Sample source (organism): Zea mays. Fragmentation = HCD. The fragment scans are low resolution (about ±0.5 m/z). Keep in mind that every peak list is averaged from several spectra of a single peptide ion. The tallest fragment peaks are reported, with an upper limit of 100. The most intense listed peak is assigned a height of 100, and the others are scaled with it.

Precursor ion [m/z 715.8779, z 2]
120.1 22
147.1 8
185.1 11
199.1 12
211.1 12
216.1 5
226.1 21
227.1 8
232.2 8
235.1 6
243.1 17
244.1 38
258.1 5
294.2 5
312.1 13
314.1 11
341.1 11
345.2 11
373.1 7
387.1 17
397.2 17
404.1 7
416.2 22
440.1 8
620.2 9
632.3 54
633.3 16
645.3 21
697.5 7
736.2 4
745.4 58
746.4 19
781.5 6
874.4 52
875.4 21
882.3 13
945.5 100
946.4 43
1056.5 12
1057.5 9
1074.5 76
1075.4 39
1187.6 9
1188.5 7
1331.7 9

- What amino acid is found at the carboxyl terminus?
  Arginine, R.

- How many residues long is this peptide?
  The peptide is 14 residues long.

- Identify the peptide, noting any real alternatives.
  VGSLEAELSEAVAR (confidence 99%)

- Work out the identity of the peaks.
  {"945.5": "y9", "1074.5": "y10", "745.4": "y7", "632.3": "y6", "874.4": "y8", "946.4": "y9 M+1", "1075.4": "y10 M+1", "244.1": "b3", "416.2": "y4", "875.4": "y8 M+1", "226.1": "b3-H2O", "746.4": "y7 M+1", "633.3": "y6 M+1", "1056.5": "y10-H2O", "345.2": "y3", "1187.6": "y11", "1331.7": "y13", "1188.5": "y11 M+1", "373.1": "y7^2", "781.5": "b8-H2O", "216.1": "a3"}

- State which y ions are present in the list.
  y3, y4, y6, y7, y8, y9, y10, y11 and y13.

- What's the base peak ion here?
  The peak at m/z 945.5 comes from y9, that is, the last 9 residues (AELSEAVAR), charge 1+.

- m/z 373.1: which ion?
  m/z 373.1 corresponds to y7^2, i.e. the last 7 residues (LSEAVAR), charge 2+.